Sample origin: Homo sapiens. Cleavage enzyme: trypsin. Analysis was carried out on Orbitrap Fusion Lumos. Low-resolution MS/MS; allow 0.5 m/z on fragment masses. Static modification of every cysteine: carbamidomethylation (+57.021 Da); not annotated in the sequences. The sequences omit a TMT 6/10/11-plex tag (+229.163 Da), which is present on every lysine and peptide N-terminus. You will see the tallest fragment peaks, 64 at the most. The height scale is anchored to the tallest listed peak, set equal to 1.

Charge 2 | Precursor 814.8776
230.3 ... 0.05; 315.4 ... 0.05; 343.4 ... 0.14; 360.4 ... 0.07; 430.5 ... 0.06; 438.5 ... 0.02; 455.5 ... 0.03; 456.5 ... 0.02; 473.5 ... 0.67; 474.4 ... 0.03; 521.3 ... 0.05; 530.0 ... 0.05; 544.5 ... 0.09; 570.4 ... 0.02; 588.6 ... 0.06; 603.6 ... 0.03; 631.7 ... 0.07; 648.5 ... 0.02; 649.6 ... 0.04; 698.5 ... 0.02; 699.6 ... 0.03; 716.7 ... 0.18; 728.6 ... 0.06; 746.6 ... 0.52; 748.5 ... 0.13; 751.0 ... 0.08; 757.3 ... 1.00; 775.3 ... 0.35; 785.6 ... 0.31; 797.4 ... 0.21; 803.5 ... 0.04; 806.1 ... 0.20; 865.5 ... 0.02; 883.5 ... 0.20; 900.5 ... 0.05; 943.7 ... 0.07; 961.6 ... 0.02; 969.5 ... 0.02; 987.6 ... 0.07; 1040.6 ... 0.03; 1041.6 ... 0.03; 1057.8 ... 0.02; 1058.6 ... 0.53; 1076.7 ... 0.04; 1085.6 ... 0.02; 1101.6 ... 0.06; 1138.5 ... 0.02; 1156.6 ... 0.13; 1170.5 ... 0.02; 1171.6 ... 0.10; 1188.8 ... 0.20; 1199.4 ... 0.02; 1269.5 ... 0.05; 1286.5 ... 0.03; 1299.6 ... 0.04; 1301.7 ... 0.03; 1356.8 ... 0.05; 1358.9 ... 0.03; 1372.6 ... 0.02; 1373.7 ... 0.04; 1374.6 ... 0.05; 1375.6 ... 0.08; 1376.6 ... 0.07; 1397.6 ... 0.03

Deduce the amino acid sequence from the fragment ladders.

Precursor record: m/z 814.8776 | charge 2+ | neutral mass 1627.741 Da.

The y-ion series, read from the C-terminus, with a start of 19.018 (water plus a proton):
y? 360.4: +341.4 = an unread stretch
y? 473.5: +113.1 = L/I
y? 588.6: +115.1 = D
y? 716.7: +128.1 = Q
y? 883.5: +166.8 = an unread stretch
y? 1085.6: +202.1 = tentatively A + M, or D + S, or T + T, order unknown
End of the y ladder to MH+: 543.1 = tentatively Q + W, after taking off the terminal +229.16, order unknown

Reading the b ions from the N-terminus, with a proton (1.007) as the start:
b1 343.4: +342.4 = L/I with the terminal +229.16
b2 430.5: +87.1 = S
b3 544.5: +114.0 = N
b4 631.7: +87.2 = S
b5 746.6: +114.9 = D
b? 1041.6: +295.0 = an unread stretch
b? 1156.6: +115.0 = D

Sequence with mass gaps: LSNSD{166.8}QDL{341.4}. Read L as L or I.

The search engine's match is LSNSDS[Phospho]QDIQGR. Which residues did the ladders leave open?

166.8: S[Phospho], 166.998 by calculation
341.4: QGR, 341.181 by calculation
Its calculated mass is 1627.741 Da, and the precursor gives 1627.741.

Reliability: 0.99
Assigned peaks:
a1+ 315.4
b1+ 343.4
y3+ 360.4
b2+ 430.5
y4-H2O+ 455.5
y4+ 473.5
y4+ isotope 474.4
b3+ 544.5
y5-H2O+ 570.4
y5+ 588.6
a4+ 603.6
b4+ 631.7
y6-H2O+ 698.5
y6-NH3+ 699.6
y6+ 716.7
b5-H2O+ 728.6
b5+ 746.6
y7-H3PO4+ 785.6
precursor-H2O++ 806.1
y7-H2O+ 865.5
y7+ 883.5
y8-H3PO4+ 900.5
b7-H3PO4+ 943.7
y9-H3PO4+ 987.6
b7+ 1041.6
b8-H3PO4+ 1058.6
y9+ 1085.6
y10-H3PO4+ 1101.6
b8-H2O+ 1138.5
b8+ 1156.6
y11-H3PO4+ 1188.8
b11-H3PO4+ 1356.8